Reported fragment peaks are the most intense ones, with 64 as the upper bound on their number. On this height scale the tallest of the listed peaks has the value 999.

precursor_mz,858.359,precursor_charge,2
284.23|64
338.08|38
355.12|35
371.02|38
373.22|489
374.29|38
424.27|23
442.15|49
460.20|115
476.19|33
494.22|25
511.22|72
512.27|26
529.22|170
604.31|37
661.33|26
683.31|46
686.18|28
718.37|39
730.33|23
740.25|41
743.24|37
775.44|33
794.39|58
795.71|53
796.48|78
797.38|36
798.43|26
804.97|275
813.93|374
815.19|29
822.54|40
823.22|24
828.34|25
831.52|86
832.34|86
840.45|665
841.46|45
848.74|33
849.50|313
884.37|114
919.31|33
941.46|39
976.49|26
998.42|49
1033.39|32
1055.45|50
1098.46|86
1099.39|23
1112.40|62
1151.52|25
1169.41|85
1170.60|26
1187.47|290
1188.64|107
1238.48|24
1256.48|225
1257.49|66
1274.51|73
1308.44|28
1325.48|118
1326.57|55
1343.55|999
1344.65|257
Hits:
#1 QPESSPGGGSGGGGGSSPGEA 0.99
Mods: none
Calculated monoisotopic mass: 1714.7030 Da
Explained intensity: 65%
Peptide ends: one end was not made by the enzyme
Residues whose order the peaks leave open: Q1-S4, P6-G7, P18-A21
Assigned peaks: 373.22 y4, 460.20 y5 +S, 604.31 y7 +GS, 661.33 y8 +G, 718.37 y9 +G, 775.44 y10 +G, 832.34 y11 +G, 919.31 y12 +S, 976.49 y13 +G, 1033.39 y14 +G, 1187.47 y16 +PG, 1274.51 y17 +S, 529.22 b5, 683.31 b7 +PG, 740.25 b8 +G, 797.38 b9 +G, 884.37 b10 +S, 941.46 b11 +G, 998.42 b12 +G, 1055.45 b13 +G, 1112.40 b14 +G, 1169.41 b15 +G, 1256.48 b16 +S, 1343.55 b17 +S, 338.08 b3-17, 424.27 b4-18, 511.22 b5-18, 1151.52 b15-18, 1238.48 b16-18, 1325.48 b17-18, 849.50 precursor-18^2, 374.29 y4+i, 1170.60 b15+i, 1188.64 y16+i, 1257.49 b16+i, 1344.65 b17+i

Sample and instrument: Recorded for this sample: run type: standard; material: synthetic tryptic peptide pool. Mass spectrometer: Orbitrap Fusion ETD. Fragmentation method: CID. Fragments were measured at unit resolution, so match them within 0.5 m/z. The peptides are synthetic standards.